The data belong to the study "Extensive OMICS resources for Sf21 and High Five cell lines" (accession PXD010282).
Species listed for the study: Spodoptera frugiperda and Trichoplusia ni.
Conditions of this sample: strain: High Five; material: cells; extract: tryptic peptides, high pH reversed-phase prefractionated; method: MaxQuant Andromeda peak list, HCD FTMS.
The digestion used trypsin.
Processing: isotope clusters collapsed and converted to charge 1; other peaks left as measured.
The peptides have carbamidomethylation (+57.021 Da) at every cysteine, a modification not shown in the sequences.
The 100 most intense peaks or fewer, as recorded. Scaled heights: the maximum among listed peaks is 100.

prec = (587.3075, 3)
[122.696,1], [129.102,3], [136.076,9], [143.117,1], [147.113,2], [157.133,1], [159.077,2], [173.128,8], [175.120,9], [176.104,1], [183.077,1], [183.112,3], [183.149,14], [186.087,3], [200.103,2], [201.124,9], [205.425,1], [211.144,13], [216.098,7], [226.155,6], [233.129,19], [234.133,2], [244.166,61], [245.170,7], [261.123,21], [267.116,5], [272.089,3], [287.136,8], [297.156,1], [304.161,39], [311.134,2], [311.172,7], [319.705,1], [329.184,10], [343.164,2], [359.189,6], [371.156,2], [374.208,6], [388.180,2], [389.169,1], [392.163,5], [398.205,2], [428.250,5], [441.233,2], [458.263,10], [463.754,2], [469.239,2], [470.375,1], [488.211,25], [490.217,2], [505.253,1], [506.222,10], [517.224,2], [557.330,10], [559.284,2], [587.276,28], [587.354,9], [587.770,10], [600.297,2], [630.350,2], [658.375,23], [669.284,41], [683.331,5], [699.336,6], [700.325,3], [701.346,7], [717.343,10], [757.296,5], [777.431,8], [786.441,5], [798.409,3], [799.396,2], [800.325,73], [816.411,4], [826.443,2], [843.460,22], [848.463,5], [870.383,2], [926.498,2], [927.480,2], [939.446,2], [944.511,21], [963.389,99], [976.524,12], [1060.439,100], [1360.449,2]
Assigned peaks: [(147.113, "y1"), (244.166, "y2"), (359.189, "y3"), (458.263, "y4"), (557.330, "y5"), (658.375, "y6"), (786.441, "y7"), (843.460, "y8"), (944.511, "y9"), (201.124, "b2"), (329.184, "b3"), (428.250, "b4"), (717.343, "b7"), (816.411, "b8"), (129.102, "y1-H2O"), (226.155, "y2-H2O"), (441.233, "y4-NH3"), (826.443, "y8-NH3"), (926.498, "y9-H2O"), (927.480, "y9-NH3"), (463.754, "y9-H2O^2"), (183.112, "b2-H2O"), (311.172, "b3-H2O"), (699.336, "b7-H2O"), (700.325, "b7-NH3"), (798.409, "b8-H2O"), (799.396, "b8-NH3"), (173.128, "a2"), (287.136, "internal TGQ"), (389.169, "internal VSDS"), (245.170, "y2 iso1")]
Plausible peptides: {"LSQVSDSVTGQTVVDPK": 0.99}
Modified residues: none; Molecular formula: C74H126N20O29; Mass error: +0.4 ppm; Observed mass: 1758.901 Da; Order not fixed by the main ion series: L1-S2, S5-S7